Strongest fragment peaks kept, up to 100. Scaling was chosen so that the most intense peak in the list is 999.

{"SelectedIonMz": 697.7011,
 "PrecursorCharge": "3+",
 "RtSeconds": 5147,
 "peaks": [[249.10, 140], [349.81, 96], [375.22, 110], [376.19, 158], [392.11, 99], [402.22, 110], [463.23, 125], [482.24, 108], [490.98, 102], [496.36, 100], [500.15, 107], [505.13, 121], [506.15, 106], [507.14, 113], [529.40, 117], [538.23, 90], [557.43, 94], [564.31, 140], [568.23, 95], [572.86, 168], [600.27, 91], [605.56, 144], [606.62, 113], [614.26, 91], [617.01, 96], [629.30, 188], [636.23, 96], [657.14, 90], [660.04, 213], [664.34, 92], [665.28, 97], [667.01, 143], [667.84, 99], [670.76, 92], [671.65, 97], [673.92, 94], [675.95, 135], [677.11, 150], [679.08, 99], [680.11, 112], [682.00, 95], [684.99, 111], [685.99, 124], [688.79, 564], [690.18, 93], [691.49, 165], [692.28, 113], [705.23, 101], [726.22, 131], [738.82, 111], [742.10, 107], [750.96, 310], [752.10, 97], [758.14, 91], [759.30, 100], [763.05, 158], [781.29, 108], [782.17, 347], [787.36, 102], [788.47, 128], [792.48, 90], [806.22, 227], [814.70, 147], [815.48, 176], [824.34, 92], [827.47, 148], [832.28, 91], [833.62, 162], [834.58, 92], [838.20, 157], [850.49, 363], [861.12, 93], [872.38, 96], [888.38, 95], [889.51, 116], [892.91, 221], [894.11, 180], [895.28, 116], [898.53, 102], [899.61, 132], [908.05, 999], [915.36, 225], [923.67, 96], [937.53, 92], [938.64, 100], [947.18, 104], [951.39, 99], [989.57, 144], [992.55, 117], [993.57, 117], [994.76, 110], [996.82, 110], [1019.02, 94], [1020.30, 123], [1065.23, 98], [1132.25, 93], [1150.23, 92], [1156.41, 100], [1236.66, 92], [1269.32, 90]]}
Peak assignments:
mz,ion
249.10,a2
376.19,y1
392.11,b3
463.23,y2 or b4
529.40,y8++
564.31,y3
572.86,y9++
629.30,y10++
705.23,b6
750.96,y12++
850.49,y14++
908.05,y15++
915.36,y6
989.57,y16++
Top candidate: IYDAQNELSAATHLTSK(+229.16), 99%
Mods: a TMT 6/10/11-plex tag on K17; Precursor error: -1.5 ppm; Intensity explained: 24%; From protein: DCC-interacting protein 13-alpha (APPL1, Q9UKG1); Organism: Homo sapiens; Neutral mass: 2090.081 Da

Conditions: Origin (species): Homo sapiens. The study engineers an Fc-based transport vehicle binding CD98hc (SLC3A2) to carry antibodies across the blood-brain barrier, and characterises its kinetics and biodistribution in knock-in mice and cynomolgus monkeys. These runs are TMT-multiplexed proteomics of isolated brain vessels (capillaries), likely used to profile membrane transporter targets such as CD98hc at the blood-brain barrier. The runs are two TMT sets, each split into 8 high-pH fractions. Enzyme: trypsin. Spectra were recorded on Orbitrap Fusion using CID fragmentation. Expect fragment mass errors of up to 0.5 m/z.